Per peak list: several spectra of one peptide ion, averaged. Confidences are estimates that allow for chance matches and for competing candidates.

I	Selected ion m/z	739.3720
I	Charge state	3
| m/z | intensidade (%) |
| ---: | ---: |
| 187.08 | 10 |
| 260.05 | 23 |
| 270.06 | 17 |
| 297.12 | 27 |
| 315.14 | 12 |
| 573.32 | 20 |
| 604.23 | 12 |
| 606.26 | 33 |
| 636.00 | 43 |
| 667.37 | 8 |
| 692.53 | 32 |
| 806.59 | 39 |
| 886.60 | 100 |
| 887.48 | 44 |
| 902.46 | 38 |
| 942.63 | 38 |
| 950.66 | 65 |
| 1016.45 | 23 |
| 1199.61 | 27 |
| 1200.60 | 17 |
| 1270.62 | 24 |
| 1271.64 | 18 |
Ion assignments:
636.00: y12^2+
692.53: y13^2+ +L
886.60: y16^2+ +C[+57.0215]VE
950.66: y17^2+ +Q
667.37: y18^3+ +V
604.23: b5
806.59: b15^2+
1016.45: y9 or b9
1200.60: y11 or b11
Match: DTVQC[+57.0215]VELAIAN[+0.9840]PAKPGEFR (0.75); or DTVQ[+0.9840]C[+57.0215]VELAIANPAKPGEFR (0.15)
The doubt is over which residue is modified.

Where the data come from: Organism(s): Zea mays. Precursors were fragmented using HCD. Expect fragment mass errors of up to 0.5 m/z.